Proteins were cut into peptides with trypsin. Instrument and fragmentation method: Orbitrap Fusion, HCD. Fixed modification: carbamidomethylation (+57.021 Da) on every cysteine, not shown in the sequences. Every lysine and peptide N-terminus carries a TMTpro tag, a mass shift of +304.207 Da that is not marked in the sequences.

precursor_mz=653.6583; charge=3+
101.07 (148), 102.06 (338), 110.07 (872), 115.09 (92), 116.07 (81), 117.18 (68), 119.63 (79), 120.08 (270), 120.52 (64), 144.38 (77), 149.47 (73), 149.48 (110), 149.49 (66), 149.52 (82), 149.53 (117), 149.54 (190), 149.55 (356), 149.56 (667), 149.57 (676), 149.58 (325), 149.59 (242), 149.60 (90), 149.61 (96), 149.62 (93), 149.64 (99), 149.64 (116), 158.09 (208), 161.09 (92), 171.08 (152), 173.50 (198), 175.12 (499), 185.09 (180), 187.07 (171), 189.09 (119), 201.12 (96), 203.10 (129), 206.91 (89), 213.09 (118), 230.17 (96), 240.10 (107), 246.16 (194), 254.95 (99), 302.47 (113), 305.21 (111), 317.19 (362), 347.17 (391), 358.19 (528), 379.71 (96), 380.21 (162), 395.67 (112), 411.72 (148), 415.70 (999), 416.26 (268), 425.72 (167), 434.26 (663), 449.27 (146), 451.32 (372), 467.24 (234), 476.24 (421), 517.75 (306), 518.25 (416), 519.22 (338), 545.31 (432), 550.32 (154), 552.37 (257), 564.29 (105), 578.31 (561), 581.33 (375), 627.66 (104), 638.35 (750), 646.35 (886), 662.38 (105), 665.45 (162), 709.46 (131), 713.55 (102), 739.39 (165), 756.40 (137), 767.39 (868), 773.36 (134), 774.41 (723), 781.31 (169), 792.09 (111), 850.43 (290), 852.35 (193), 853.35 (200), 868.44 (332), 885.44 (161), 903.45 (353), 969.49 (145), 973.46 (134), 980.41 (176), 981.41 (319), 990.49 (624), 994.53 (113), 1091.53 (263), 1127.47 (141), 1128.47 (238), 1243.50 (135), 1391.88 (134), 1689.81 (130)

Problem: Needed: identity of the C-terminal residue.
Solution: R = arginine.

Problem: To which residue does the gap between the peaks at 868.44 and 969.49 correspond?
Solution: Gap: 101.05 | Match: threonine (T) | Residue mass: 101.05

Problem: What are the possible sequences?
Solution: EFGETTSEQTEVAAR
Confidence: very high, 99%

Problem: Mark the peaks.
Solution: {"101.07": "imm Q", "102.06": "imm E", "120.08": "imm F", "158.09": "y(1)-NH3", "175.12": "y(1)", "246.16": "y(2)", "305.21": "tag ion", "317.19": "y(3)", "416.26": "y(4)", "434.26": "b(1)", "545.31": "y(5)", "581.33": "b(2)", "638.35": "b(3)", "646.35": "y(6)", "739.39": "a(4)", "756.40": "y(7)-H2O", "767.39": "b(4)", "774.41": "y(7)", "850.43": "b(5)-H2O", "868.44": "b(5)", "885.44": "y(8)-H2O", "903.45": "y(8)", "969.49": "b(6)", "973.46": "y(9)-NH3", "990.49": "y(9)", "1091.53": "y(10)"}
Probable second peptide in the scan: SGEHDFGAAFDGDGDR (3+, m/z 652.96): y(3) 347.17, b(2) 449.27, y(5) 519.22, b(3) 578.31, y(7) 781.31, y(8) 852.35, y(10) 980.41